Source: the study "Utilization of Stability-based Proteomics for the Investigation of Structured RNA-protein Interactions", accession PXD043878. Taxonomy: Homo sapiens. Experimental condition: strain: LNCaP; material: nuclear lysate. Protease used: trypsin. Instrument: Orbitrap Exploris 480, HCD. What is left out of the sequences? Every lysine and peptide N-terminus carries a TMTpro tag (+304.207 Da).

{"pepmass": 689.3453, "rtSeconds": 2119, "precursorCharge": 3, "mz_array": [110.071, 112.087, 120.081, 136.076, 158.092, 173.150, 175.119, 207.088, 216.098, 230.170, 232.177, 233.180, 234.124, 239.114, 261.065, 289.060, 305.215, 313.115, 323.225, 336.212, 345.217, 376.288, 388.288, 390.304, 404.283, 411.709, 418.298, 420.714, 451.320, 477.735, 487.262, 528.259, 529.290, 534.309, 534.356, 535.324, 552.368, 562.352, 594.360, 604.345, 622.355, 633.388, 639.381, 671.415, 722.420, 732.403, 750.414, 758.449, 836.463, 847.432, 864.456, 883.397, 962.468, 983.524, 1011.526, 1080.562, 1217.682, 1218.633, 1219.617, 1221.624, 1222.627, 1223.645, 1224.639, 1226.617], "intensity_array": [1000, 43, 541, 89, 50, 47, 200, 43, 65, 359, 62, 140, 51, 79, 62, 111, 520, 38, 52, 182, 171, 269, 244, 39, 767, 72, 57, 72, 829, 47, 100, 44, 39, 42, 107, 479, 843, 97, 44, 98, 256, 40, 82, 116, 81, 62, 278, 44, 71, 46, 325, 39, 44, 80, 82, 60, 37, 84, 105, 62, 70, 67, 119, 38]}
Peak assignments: y1 +K 451.32; y2 +T 552.37; y3++ +H 345.22; y4++ +C(triox) 420.71; y5++ +N 477.74; y6++ +T 528.26; b1 +V 404.28; b2 +M 535.32; b3 +S 622.36; b4 +Q 750.41; b5 +N 864.46; b6 +F 1011.53; b8 +TN 1226.62; y2-H2O 534.36; y3-H2O 671.42; y3-H2O++ 336.21; y4-H2O++ 411.71; b3-H2O 604.35; b4-H2O 732.40; b5-NH3 847.43; a1 376.29; a3 594.36; a4 722.42; a5 836.46; a6 983.52; int. SQ 216.10; int. HT 239.11; int. C(triox)H-CO 261.07; int. C(triox)H 289.06; immonium H 110.07; immonium F 120.08; tag ion 305.22
Match: VMSQNFTNC(triox)HTK 0.90
Mods: trioxidation on C9; Chemical formula: C74[13C]14H142N20[15N]4O28S2; Error: -3.7 ppm; Explained intensity: 75%; Backbone bonds with an ion: 11 of 11; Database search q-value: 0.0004; Species: Homo sapiens; Precursor neutral mass: 2065.014 Da